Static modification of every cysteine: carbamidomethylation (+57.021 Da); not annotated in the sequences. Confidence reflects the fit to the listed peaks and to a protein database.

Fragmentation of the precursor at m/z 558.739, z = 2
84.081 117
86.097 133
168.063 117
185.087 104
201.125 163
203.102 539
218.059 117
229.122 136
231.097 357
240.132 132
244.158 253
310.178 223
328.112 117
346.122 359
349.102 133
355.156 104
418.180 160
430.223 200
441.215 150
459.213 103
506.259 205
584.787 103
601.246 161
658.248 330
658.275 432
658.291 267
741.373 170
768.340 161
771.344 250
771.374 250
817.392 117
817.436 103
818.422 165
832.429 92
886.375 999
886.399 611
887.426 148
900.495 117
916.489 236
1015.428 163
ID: TEDLGCMYK (99%)
Chemical formula: C46H73N11O17S2
Monoisotopic mass: 1115.4627 Da
Intensity explained: 53%
Organism: Homo sapiens
Precursor neutral mass: 1115.463 Da
Assigned peaks: y7 (886.375) | a2 (203.102) | y5 (658.275) | b3 (346.122) | b2 (231.097) | b6-H2O (658.248) | y6 (771.344) | y2 (310.178) | y8 (1015.428) | y4 (601.246) | y3 (441.215) | imm L/I (86.097) | internal GCM (349.102) | imm K-NH3 (84.081) | internal GC (218.059) | b3-H2O (328.112) | b4 (459.213)

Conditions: Source organism: Homo sapiens. Sample details: material: induced pluripotent stem cells; strain: 32R1-P32. Digestion of the proteins employed trypsin. What were the spectra measured on? TripleTOF 5600.